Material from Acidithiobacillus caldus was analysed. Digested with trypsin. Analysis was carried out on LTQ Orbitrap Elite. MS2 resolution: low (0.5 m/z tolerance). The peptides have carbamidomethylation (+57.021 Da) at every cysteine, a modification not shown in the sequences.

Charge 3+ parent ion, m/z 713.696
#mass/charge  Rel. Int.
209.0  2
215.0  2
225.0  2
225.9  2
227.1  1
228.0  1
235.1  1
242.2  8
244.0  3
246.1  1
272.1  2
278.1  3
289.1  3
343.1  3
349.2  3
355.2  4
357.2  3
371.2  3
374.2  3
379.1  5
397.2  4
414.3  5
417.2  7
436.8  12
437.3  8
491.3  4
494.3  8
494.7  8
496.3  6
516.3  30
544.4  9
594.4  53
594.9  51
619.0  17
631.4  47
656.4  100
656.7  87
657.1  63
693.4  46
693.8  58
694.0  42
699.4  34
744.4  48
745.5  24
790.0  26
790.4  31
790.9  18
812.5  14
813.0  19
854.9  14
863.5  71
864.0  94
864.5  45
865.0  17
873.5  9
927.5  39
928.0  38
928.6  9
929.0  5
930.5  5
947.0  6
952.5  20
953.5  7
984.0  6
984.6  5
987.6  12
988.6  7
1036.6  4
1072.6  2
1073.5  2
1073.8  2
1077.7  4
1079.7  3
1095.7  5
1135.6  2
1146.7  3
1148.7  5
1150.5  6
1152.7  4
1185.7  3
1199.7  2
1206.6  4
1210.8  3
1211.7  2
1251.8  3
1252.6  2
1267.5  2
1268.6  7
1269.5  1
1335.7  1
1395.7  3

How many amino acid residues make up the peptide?
It contains 17 residues.

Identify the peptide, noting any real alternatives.
(carb)-EIKFEFDTVDKLDVQNR
Confidence: high, 85%
Close rivals: none

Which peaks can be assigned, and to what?
289.1 → y2
397.2 → b3-NH3
414.3 → b3
417.2 → y3
436.8 → y7^2
494.3 → y8^2
516.3 → y4
594.4 → y10^2
619.0 → y15^3
631.4 → y5
656.4 → y16^3
744.4 → y6
745.5 → y6 M+1
790.0 → y13^2
812.5 → b13^2
863.5 → y14^2
927.5 → y15^2
952.5 → b7
953.5 → b7 M+1
984.0 → y16^2
987.6 → y8
988.6 → y8 M+1
1152.7 → b9
1267.5 → b10
1395.7 → b11

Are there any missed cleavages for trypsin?
missed=2; after K3 and K11.